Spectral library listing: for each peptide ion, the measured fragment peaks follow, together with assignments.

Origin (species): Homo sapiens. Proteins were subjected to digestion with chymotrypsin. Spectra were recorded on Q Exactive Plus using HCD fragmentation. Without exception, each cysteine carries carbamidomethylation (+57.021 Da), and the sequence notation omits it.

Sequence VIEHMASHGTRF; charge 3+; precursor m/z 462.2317
110.072:63 [imm(H)]
129.102:13
132.102:4
136.075:4
166.061:4
185.165:100 [a2]
193.108:7
213.159:15 [b2]
215.139:6 [internal IE-CO]
221.103:13
239.114:4 [internal EH-CO]
243.134:5 [internal IE]
249.098:37 [internal EH-H2O]
250.080:6
267.109:36 [internal EH]
269.106:12 [internal HM]
309.161:14 [y5^2]
348.499:16 [y9^3]
352.676:5 [y6^2]
359.028:11
380.138:8 [internal EHM-H2O]
380.191:15 [internal IEH]
385.510:10
388.196:7 [y7^2]
391.513:4 [y10^3]
391.847:4 [y10^3 13C]
398.149:19 [internal EHM]
413.213:5
423.234:4 [y3]
429.090:6
429.208:14 [y11^3]
448.709:8
451.174:4
453.716:22 [y8^2]
469.188:5 [internal EHMA]
480.257:42 [y4]
489.669:5
495.222:4
504.226:11
513.235:10 [y9-H2O^2]
522.245:54 [y9^2]
532.891:4
569.248:5
569.758:6
572.065:4
572.319:6
577.762:39 [y10-H2O^2]
579.311:3
586.767:45 [y10^2]
587.761:6
591.320:4
591.568:4
601.070:4
617.316:17 [y5]
626.087:7
628.314:4
633.083:5
643.307:16 [y11^2]
704.347:28 [y6]
759.352:5
775.383:52 [y7]
889.395:4 [y8-NH3]
906.423:51 [y8]
908.416:4
Estimated probability: 0.99

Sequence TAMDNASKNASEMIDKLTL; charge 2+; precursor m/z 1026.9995
101.071:9
104.053:23 [imm(M)]
110.071:10
120.081:21
129.102:100
136.075:15
145.097:14 [a2]
173.092:25 [b2]
183.150:9
215.139:18 [y2-H2O]
226.118:33
233.151:8 [y2]
240.133:19
244.128:45 [internal DK]
302.149:52
310.177:11
339.203:11
340.186:12
357.213:18 [internal IDK]
360.160:8 [internal MID]
419.158:12 [b4]
458.262:8 [internal DKLT]
474.328:27 [y4]
533.206:9 [b5]
571.347:8 [y5-H2O]
587.214:11 [b6-NH3]
589.357:22 [y5]
601.759:11 [b12-H2O^2]
602.260:13 [b12-H2O^2 13C]
604.235:16 [b6]
610.763:13 [b12^2]
649.355:43
676.283:13 [b13^2]
790.335:10 [b15^2]
817.923:13 [y15^2]
845.382:8 [b16-H2O^2]
854.394:9 [b16^2]
875.417:12
887.950:29
896.923:24
901.922:43 [b17-H2O^2]
910.927:83 [b17^2]
933.405:11 [b9]
940.956:10 [y17^2]
944.489:15
952.446:17 [b18-H2O^2]
961.451:36 [b18^2]
976.450:9 [a10]
1002.495:9
1004.445:21 [b10]
1017.999:26 [parent-H2O^2]
1018.496:36 [parent-NH3^2]
1091.487:9 [b11]
1172.619:9
1217.613:11 [y11-NH3]
1220.517:20 [b12]
1234.634:10 [y11]
1303.650:9
1351.557:24 [b13]
1372.696:8
1449.763:12 [y13]
1464.639:33 [b14]
1531.761:8
1579.674:43 [b15]
Estimated probability: 0.99